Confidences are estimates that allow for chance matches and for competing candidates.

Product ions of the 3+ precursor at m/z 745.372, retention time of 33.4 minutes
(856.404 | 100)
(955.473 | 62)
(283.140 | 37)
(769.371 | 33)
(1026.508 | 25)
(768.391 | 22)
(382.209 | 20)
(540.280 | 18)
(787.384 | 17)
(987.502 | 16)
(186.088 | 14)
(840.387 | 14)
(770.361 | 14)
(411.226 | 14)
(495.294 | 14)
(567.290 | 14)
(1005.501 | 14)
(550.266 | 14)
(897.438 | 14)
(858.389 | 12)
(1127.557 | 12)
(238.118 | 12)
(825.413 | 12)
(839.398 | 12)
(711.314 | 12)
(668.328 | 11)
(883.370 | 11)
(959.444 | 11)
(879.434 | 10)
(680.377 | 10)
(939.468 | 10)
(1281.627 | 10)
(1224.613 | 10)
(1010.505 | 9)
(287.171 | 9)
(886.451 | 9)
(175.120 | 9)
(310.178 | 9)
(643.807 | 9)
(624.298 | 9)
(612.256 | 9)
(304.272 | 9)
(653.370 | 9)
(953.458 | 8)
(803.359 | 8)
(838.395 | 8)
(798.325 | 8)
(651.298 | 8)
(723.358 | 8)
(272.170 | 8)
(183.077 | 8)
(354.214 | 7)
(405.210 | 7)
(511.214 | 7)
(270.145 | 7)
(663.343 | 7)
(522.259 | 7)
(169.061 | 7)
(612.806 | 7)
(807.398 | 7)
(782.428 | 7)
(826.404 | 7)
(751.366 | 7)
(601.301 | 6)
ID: ANPGQVLSGEGPTAVSTQETYK
Confidence in the match: 99%
Runners-up: none
Formula: C95H152N26O36
Calculated mass: 2233.0863 Da
Backbone bonds with an ion: 14 of 21
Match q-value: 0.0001
Protein's organism: Toxoplasma gondii
Observed mass: 2233.094 Da
Residues the ladder does not order: A1-N2, G4-V6, S8-E10, Q18-E19, Y21-K22
Fragment assignments:
b2-17 169.061
b2 186.088
internal PTA 270.145
b3 283.140
y2 310.178
internal PGQV 382.209
y3 411.226
internal PGQVL 495.294
y4-18 522.259
b6-17 550.266
b6 567.290
y11(2+) 612.806
y5-17 651.298
b7-17 663.343
y5 668.328
b7 680.377
y6-18 751.366
y6 769.371
b9-17 807.398
y16-18(2+) 825.413
y7-18 838.395
y7 856.404
y18-17(2+) 939.468
b10 953.458
y8 955.473
b11 1010.505
y9 1026.508
y10 1127.557
y11 1224.613
y12 1281.627

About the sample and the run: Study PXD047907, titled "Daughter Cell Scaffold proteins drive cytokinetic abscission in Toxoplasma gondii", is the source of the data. Organism(s): Toxoplasma gondii GT1. The study characterises Daughter Cell Scaffold proteins (DCS1, DCS2, PP2A-B2/DCS3) needed for cytokinetic abscission in Toxoplasma gondii tachyzoites. HA-tagged auxin-degradable strains and the parental Tir1 strain were used in anti-HA co-immunoprecipitations, with input and bound fractions analysed by mass spectrometry to find interacting partners. Recorded for this sample: material: tachyzoites. Protein cleavage by trypsin. Data were collected on Q Exactive.